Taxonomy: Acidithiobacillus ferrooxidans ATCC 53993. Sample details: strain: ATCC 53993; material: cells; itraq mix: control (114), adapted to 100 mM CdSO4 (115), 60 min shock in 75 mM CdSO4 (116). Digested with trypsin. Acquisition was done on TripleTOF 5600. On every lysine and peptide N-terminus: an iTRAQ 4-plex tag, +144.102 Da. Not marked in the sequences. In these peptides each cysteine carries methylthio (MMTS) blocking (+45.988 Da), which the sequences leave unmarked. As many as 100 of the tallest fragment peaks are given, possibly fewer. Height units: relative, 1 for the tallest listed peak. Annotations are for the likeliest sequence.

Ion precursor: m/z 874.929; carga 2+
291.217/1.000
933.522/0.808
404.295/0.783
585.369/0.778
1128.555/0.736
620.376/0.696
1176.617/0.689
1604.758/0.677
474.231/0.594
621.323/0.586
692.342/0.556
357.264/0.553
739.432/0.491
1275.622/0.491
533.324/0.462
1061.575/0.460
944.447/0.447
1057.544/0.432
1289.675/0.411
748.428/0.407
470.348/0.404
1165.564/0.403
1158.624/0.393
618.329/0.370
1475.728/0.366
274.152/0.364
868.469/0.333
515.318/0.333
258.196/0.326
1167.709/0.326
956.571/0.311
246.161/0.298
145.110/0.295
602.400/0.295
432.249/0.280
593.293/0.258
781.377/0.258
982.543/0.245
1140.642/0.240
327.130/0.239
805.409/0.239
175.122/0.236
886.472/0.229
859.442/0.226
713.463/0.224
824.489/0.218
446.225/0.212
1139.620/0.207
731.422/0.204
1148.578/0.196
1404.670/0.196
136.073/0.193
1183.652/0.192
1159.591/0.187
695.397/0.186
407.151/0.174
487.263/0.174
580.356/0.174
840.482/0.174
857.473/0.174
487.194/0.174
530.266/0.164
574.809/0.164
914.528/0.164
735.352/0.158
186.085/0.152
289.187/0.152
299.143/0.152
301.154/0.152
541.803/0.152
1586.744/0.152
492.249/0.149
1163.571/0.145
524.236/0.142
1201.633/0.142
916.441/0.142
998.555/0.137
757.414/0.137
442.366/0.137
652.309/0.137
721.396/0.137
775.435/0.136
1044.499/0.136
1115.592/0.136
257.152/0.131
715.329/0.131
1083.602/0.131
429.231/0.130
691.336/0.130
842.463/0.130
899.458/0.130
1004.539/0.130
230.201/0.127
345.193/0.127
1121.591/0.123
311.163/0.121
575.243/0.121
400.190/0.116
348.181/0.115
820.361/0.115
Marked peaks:
175.122	y1
432.249	y4
618.329	y6
781.377	y7
944.447	y8
1057.544	y9
1128.555	y10
1275.622	y11
1404.670	y12
1475.728	y13
274.152	b1
345.193	b2
474.231	b3
692.342	b5
805.409	b6
246.161	a1
136.073	imm Y
145.110	tag ion
ID: EAEFAIYYGEGISR
Match probability: 99%
Chemical formula: C77[13C]3H117N18[15N]O25
Matched intensity: 23%
Order not shown by the fragments: G9-E10, G11-S13